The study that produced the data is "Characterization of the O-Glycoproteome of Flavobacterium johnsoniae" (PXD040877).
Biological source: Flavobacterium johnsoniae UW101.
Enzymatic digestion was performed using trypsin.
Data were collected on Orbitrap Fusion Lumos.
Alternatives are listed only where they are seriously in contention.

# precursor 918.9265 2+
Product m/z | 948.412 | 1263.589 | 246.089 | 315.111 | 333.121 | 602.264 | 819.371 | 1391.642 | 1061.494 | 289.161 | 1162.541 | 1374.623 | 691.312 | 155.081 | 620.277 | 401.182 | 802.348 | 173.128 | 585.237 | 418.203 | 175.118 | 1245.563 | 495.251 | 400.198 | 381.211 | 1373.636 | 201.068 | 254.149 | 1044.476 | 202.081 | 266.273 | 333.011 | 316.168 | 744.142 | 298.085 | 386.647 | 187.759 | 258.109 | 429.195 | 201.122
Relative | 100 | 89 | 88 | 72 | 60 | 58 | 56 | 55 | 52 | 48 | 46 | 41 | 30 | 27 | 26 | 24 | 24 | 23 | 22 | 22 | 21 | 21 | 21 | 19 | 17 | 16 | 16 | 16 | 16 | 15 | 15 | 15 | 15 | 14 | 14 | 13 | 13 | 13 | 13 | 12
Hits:
1. MNSLQTTIEQAW(ox)ENR | high, 95%
Modifications: oxidation on W12; Calculated monoisotopic mass: 1835.8472 Da; Error: -4.8 ppm; Intensity explained: 77%; Bonds covered: 13 of 14; Measured neutral mass: 1835.838 Da; Residues whose order the peaks leave open: M1-N2
Interpreted peaks:
y1: 175.118
y2: 289.161
y3: 418.203
y4: 620.277
y5: 691.312
y6: 819.371
y7: 948.412
y8: 1061.494
y9: 1162.541
y10: 1263.589
y11: 1391.642
b2: 246.089
b3: 333.121
y4-H2O: 602.264
y6-NH3: 802.348
y8-NH3: 1044.476
y11-H2O: 1373.636
y11-NH3: 1374.623
b3-H2O: 315.111
int SL-CO: 173.128
int SL: 201.122
int NS: 202.081
int EQ: 258.109